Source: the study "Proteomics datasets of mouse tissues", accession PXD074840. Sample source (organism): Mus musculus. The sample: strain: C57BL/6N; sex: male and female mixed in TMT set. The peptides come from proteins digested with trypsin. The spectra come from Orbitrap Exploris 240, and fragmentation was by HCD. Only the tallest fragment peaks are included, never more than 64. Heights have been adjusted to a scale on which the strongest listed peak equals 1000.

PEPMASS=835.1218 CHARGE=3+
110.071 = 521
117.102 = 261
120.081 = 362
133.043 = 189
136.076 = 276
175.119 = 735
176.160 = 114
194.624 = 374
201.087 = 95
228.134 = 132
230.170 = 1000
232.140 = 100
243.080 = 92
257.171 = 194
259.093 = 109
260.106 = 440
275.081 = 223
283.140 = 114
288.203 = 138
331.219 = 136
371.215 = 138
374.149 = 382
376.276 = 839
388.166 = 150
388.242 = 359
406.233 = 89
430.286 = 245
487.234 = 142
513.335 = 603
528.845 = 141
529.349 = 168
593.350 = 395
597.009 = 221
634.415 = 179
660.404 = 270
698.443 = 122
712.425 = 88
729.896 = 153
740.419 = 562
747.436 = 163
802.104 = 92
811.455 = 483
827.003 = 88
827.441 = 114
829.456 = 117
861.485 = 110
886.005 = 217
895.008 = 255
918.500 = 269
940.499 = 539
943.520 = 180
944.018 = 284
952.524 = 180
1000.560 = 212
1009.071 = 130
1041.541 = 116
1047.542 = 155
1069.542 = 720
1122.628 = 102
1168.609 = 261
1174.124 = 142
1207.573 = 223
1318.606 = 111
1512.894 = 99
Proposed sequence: VC[Carbamidomethyl]NLIDSGTK[TMT6plex]EGASILLDGRR (90%)
Modified residues: carbamidomethylation on C2 and a TMT 6/10/11-plex tag on K10
Calculated mass: 2502.3427 Da
Error: +0.3 ppm
Intensity explained: 35%
Source protein: Methylmalonate-semialdehyde/malonate-semialdehyde dehydrogenase [acylating], mitochondrial (Aldh6a1, Q9EQ20)
Position in protein: 367-387
Protein's organism: Mus musculus
Measured neutral mass: 2502.344 Da
Peaks accounted for: y_1 +R at 175.119; y_2 +R at 331.219; y_3 +G at 388.242; y_3^2 at 194.624; y_15^2 at 895.008; y_16^2 +D at 952.524; y_17^2 +I at 1009.071; y_19^2 +NL at 1122.628; y_20^3 +C[Carbamidomethyl] at 802.104; b_2 +VC[Carbamidomethyl] at 260.106; b_3 +N at 374.149; b_4 +L at 487.234; y_3-NH3 at 371.215; y_15-H2O^2 at 886.005; y_16-H2O^2 at 943.520; y_16-NH3^2 at 944.018; y_17-NH3^2 at 1000.560; int. C[Carbamidomethyl]NL at 388.166; Imm-C(cam) at 133.043; whole tag at 230.170